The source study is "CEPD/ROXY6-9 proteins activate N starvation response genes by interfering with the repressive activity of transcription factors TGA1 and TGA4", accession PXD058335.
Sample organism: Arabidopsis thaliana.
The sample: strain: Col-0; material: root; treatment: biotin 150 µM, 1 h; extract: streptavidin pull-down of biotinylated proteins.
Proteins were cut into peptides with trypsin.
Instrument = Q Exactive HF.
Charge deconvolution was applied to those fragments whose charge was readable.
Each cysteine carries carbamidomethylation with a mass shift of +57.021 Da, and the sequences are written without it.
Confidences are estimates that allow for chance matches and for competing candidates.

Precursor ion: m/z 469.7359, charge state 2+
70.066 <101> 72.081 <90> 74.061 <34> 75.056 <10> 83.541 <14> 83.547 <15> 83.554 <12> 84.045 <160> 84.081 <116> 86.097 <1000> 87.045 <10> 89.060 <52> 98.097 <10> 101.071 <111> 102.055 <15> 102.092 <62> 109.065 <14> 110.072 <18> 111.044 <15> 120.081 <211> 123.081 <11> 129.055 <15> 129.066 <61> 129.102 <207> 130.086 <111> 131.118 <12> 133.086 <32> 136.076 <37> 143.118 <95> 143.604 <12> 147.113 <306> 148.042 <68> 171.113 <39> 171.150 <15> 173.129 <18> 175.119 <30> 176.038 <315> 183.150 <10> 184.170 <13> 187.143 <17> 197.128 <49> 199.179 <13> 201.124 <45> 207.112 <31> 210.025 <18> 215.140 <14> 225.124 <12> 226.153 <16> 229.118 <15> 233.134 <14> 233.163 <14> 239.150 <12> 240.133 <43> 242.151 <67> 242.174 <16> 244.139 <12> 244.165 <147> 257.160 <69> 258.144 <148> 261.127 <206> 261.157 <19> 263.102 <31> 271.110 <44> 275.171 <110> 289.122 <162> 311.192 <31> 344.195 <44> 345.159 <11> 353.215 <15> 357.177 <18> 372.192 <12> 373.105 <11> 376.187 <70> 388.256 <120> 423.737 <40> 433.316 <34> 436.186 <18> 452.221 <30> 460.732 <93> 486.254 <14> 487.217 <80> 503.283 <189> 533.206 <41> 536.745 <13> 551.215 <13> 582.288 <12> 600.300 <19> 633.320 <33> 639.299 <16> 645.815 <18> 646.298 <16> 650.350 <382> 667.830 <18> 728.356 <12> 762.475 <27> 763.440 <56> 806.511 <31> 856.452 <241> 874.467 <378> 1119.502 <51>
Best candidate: (fo)-M(ox)LFDIQK
Probability correct: 0.90
Precursor error: -0.7 ppm | Matched intensity: 67% | Backbone bonds with an ion: 6 of 6 | Observed mass: 937.457 Da | Order not fixed by the main ion series: none
Labelled peaks: 84.045 immonium Q-NH3; 84.081 immonium K-NH3; 86.097 immonium L/I; 101.071 immonium Q; 120.081 immonium F; 129.102 y1-H2O; 130.086 y1-NH3; 147.113 y1; 148.042 a1; 176.038 b1; 201.124 internal-DI-CO; 225.124 b2-CH4SO; 229.118 internal-DI; 242.151 internal-IQ; 257.160 y2-H2O; 258.144 y2-NH3; 261.127 a2; 263.102 internal-FD; 271.110 b2-H2O; 275.171 y2; 289.122 b2; 357.177 internal-DIQ; 372.192 b3-CH4SO; 376.187 internal-LFD; 388.256 y3; 436.186 b3; 460.732 precursor-H2O 2+; 486.254 y4-NH3; 487.217 b4-CH4SO; 503.283 y4; 533.206 b4-H2O; 551.215 b4; 600.300 b5-CH4SO; 633.320 y5-NH3; 650.350 y5; 728.356 b6-CH4SO; 763.440 y6